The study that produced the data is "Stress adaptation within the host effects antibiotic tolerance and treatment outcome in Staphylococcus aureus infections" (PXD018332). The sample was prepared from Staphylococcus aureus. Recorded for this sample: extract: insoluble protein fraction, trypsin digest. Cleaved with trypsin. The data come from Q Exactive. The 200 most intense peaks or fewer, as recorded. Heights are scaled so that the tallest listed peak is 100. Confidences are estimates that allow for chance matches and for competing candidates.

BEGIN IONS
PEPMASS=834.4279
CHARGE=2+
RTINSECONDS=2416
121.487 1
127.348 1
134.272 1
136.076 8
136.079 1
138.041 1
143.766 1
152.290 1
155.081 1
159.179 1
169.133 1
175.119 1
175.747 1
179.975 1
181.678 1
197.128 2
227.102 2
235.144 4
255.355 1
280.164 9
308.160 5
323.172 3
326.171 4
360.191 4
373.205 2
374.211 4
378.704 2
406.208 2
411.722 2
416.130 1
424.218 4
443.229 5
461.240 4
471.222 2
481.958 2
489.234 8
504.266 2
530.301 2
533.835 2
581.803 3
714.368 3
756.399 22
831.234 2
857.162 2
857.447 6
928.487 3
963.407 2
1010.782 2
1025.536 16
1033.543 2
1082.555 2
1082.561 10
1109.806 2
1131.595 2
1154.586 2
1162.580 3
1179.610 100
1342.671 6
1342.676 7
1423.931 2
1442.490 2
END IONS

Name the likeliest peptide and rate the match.
EPVYPGPATPEQLNR
Match probability: 90%

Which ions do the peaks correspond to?
136.08  immonium Y
155.08  int PG
169.13  int PV-CO
175.12  y1
197.13  int PV
227.10  b2
308.16  b3-H2O
323.17  int PGPA
326.17  b3
360.19  int PVY
424.22  int PGPAT
461.24  a4
471.22  b4-H2O
489.23  b4
504.27  y9-H2O 2+
530.30  y4
756.40  y6
857.45  y7
928.49  y8
1025.54  y9
1082.56  y10
1162.58  y11-NH3
1179.61  y11
1342.68  y12

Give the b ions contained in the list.
b2, b3 and b4.

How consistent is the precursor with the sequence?
Calculation gives m/z 834.4230, hence an error of +5.8 ppm.